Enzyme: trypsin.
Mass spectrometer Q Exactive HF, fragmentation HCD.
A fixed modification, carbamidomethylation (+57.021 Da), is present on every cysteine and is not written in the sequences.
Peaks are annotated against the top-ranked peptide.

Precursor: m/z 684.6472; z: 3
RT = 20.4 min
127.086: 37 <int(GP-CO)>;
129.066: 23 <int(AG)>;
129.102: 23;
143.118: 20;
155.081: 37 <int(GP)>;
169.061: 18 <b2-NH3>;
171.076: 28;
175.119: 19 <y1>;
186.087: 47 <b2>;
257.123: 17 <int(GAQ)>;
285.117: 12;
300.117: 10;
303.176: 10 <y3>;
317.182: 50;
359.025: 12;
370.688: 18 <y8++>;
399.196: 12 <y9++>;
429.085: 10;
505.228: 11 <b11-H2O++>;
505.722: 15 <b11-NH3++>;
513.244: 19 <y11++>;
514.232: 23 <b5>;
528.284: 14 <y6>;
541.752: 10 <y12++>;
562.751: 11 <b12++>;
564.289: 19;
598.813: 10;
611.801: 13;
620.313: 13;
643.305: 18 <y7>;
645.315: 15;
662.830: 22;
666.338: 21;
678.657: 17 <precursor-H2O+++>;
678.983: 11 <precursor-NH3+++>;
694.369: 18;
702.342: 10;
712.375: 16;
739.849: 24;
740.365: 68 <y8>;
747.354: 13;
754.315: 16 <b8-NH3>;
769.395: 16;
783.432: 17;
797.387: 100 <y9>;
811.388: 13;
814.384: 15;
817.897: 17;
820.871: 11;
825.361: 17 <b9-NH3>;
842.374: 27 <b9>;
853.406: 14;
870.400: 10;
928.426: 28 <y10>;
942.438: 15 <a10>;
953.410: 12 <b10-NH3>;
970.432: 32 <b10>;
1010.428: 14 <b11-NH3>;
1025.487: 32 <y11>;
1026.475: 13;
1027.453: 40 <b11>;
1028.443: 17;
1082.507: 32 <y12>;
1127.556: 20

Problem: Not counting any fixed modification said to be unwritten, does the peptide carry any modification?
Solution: Yes, it carries formylation on S16.

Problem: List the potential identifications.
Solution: QGDRGEAGAQGPMGPS(fo)GPAGAR
Reliability: 0.90
Could also be: none found

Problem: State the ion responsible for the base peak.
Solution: The peak at m/z 797.387 comes from y9, that is, the last 9 residues (GPSGPAGAR), charge 1+.

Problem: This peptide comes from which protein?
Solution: Collagen alpha-1(II) chain (COL2A1, P02458), residues 1085 to 1106.